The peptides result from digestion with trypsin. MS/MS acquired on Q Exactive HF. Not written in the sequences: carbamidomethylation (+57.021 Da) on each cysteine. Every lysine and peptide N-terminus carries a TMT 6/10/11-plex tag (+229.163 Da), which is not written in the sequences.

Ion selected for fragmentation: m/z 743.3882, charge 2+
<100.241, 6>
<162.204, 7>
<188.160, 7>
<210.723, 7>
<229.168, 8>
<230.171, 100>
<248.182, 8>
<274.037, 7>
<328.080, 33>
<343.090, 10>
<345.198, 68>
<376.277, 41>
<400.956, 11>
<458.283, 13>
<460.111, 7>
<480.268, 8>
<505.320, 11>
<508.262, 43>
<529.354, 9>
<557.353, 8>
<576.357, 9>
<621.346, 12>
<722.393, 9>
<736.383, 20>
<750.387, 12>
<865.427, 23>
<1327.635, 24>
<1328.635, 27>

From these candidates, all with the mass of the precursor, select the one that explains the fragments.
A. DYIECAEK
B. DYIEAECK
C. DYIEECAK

The answer is A, DYIECAEK.

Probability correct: 0.99
Peaks accounted for: whole tag = 230.171, b1 = 345.198, y1 = 376.277, a2 = 480.268, y2 = 505.320, b2 = 508.262, y3 = 576.357, b3 = 621.346, a4 = 722.393, y4 = 736.383, b4 = 750.387, y5 = 865.427